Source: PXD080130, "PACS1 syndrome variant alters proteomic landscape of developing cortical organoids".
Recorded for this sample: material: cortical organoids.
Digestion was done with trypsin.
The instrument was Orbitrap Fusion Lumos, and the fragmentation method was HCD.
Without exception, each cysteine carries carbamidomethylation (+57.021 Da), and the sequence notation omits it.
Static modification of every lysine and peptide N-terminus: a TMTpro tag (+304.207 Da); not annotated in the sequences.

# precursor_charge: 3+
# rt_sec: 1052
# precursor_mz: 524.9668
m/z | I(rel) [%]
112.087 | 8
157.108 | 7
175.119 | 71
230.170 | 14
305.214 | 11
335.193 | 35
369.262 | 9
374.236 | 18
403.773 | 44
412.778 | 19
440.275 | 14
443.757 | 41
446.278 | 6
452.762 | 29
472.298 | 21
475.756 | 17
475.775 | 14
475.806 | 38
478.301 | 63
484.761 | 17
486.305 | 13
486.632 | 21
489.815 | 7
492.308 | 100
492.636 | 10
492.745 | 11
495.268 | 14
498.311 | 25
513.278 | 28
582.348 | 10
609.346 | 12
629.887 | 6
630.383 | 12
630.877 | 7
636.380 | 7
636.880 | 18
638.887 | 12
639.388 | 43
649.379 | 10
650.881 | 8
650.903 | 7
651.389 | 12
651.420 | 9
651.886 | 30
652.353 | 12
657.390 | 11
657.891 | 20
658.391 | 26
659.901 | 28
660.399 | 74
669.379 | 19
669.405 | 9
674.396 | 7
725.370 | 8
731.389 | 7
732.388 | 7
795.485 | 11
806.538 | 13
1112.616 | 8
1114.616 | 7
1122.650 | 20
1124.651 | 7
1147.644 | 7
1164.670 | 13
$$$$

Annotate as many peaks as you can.
precursor-H3PO4+++ at 492.308 | y1 at 175.119 | b2-H3PO4++ at 403.773 | b2-H2O++ at 443.757 | y5++ at 335.193 | b2++ at 452.762 | y5 at 669.379 | b2-H3PO4 at 806.538 | b4 at 1164.670 | y5-NH3 at 652.353 | tag ion at 305.214 | b1++ at 369.262 | immonium R-NH3 at 112.087 | b6-H3PO4++ at 650.903 | y1-H2O at 157.108 | b4-NH3 at 1147.644

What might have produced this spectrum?
KS(ph)FIFSR
Estimated confidence: probable
Other candidates: none in contention

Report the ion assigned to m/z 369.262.
Peak m/z 369.262 -> b1++: the first residue (K), charge 2+.

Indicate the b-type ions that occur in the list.
b1, b2 and b4.

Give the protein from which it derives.
Disks large homolog 2 (DLG2, Q15700), residues 634 to 640.